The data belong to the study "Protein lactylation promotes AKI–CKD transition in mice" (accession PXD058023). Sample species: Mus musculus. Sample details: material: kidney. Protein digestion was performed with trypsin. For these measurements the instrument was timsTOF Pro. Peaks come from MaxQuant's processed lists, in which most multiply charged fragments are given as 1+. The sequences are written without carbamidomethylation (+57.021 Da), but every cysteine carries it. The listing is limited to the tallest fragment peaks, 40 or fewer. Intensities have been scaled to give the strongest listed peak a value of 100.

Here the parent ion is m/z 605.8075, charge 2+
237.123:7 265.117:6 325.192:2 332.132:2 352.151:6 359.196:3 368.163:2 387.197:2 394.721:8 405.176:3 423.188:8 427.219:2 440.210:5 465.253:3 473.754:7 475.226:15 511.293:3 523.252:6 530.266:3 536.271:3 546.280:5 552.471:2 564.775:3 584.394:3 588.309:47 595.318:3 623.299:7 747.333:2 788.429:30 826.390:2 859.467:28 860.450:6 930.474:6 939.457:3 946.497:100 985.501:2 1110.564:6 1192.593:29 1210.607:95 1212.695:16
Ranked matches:
1. TYSAK[Lactyl]LDNAR, 90%
Modified residues: lactylation on K5; Molecular formula: C51H83N15O19; Monoisotopic mass: 1209.5990 Da; Mass error: +1.2 ppm; Share of listed intensity explained: 76%; Taxon: Mus musculus; Order not fixed by the main ion series: T1-Y2, D7-R10
What each peak is: y4 at 475.23 | y5 at 588.31 | y6 at 788.43 | y6^2 at 394.72 | y7 at 859.47 | y8 at 946.50 | y8^2 at 473.75 | b2 at 265.12 | b3 at 352.15 | b4 at 423.19 | b5 at 623.30 | y9-H2O^2 at 546.28 | b4-H2O at 405.18 | a2 at 237.12 | precursor at 1210.61 | internal SAK[Lactyl] at 359.20